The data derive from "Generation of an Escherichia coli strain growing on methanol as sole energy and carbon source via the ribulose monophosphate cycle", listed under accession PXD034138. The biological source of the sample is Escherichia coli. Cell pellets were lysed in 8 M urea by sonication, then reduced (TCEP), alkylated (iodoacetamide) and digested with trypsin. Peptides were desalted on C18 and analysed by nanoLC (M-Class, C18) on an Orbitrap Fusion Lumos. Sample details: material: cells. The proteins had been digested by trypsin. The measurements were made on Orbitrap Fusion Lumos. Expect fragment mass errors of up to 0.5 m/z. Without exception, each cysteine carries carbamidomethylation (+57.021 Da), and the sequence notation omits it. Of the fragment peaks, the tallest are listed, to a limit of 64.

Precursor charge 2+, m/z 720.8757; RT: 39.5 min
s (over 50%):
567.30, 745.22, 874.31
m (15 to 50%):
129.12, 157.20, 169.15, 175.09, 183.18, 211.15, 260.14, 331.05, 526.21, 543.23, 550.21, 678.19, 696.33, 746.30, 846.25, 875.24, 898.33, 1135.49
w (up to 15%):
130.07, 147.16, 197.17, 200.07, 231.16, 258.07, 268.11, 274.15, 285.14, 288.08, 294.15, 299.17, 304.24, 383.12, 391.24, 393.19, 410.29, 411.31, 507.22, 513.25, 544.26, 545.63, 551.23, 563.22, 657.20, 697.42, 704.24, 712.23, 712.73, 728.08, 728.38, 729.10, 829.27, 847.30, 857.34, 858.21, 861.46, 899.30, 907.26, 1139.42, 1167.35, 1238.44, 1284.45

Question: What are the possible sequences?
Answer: RAVTDSDEPPVVR (confidence 0.99)

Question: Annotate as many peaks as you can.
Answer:
mz,ion
175.09,y1+
274.15,y2+
567.30,y5+
696.33,y6+
898.33,y8+
507.22,y9++
1284.45,y12+
543.23,b5+
745.22,b7+
874.31,b8+
550.21,y5-NH3+
211.15,b2-NH3+
410.29,b4-H2O+
526.21,b5-NH3+
857.34,b8-NH3+
129.12,a1+
200.07,a2+
299.17,a3+
1139.42,a11+
544.26,b5+ isotope
697.42,y6+ isotope
746.30,b7+ isotope
858.21,b8-NH3+ isotope
875.24,b8+ isotope
899.30,y8+ isotope

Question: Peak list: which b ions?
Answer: b5, b7 and b8.

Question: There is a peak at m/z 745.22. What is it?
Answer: Assignment for m/z 745.22: b7+, i.e. the first 7 residues (RAVTDSD), charge 1+.

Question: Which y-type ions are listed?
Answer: y1, y2, y5, y6, y8, y9 and y12.

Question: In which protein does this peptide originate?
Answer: Tryptophan--tRNA ligase (trpS, P67589), residues 222 to 234.